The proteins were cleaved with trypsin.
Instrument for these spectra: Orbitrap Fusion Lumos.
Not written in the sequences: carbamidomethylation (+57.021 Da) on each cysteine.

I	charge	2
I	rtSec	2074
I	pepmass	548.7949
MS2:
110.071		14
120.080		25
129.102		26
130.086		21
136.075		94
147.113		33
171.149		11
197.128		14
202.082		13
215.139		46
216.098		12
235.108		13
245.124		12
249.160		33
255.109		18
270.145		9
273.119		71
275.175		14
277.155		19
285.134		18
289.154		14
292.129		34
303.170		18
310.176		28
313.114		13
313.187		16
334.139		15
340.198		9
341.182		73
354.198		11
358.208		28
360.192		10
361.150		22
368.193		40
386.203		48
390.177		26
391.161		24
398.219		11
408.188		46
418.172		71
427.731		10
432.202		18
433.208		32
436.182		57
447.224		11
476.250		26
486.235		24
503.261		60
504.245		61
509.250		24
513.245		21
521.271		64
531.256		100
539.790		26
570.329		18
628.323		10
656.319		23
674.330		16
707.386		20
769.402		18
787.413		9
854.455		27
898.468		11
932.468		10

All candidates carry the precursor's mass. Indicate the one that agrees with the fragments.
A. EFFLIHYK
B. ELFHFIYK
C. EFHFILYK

ELFHFIYK, choice B. Match counts for b and y ions: 3 for A, 9 for B and 4 for C.

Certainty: 0.99
Marked peaks:
147.113,y1+
310.176,y2+
570.329,y4+
707.386,y5+
354.198,y5++
854.455,y6+
427.731,y6++
674.330,b5+
787.413,b6+
129.102,y1-H2O+
130.086,y1-NH3+
277.155,y4-NH3++
509.250,b4-H2O+
656.319,b5-H2O+
769.402,b6-H2O+
932.468,b7-H2O+
215.139,a2+
539.790,prec-H2O++
398.219,internal LFH
432.202,internal FHF
110.071,immonium H
120.080,immonium F
136.075,immonium Y